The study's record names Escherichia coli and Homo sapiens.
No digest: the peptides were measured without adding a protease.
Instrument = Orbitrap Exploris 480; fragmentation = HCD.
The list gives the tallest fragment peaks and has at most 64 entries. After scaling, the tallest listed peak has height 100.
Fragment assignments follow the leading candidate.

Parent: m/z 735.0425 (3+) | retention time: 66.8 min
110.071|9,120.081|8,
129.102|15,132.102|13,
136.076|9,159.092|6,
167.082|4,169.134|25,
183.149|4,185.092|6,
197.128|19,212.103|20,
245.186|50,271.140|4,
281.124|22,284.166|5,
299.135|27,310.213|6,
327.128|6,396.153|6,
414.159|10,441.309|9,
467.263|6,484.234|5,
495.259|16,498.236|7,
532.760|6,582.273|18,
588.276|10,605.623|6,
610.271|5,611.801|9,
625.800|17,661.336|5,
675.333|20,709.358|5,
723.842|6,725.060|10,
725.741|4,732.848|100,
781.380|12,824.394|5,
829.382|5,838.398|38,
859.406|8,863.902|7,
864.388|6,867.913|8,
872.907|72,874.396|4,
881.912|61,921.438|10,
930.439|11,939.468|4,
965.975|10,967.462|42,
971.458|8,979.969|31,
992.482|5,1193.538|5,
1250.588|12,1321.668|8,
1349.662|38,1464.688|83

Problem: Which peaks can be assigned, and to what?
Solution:
732.848 b13++
1464.688 b13
872.907 b16-H2O++
881.912 b16++
245.186 y2
967.462 b9
838.398 b15++
1349.662 b12
979.969 b18++
299.135 int PNS
169.134 int PV-CO
281.124 int PNS-H2O
675.333 b12++
212.103 int PN
197.128 int PV
625.800 b11++
495.259 int PNSPV
132.102 y1
1250.588 b11
781.380 b14++
930.439 b17++
921.438 b17-H2O++
414.159 int DPNS
110.071 H immonium
441.309 y4
1321.668 a12
971.458 b18-NH3++
498.236 int PWVD
723.842 b13-H2O++
159.092 W immonium
310.213 int PVL
185.092 int SP
327.128 int DPN
532.760 b10++
484.234 b9++
939.468 a9
167.082 int SP-H2O

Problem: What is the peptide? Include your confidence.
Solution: SALGSHREEPWVDPNSPVLL
Conf.: 0.99
Close rivals: none found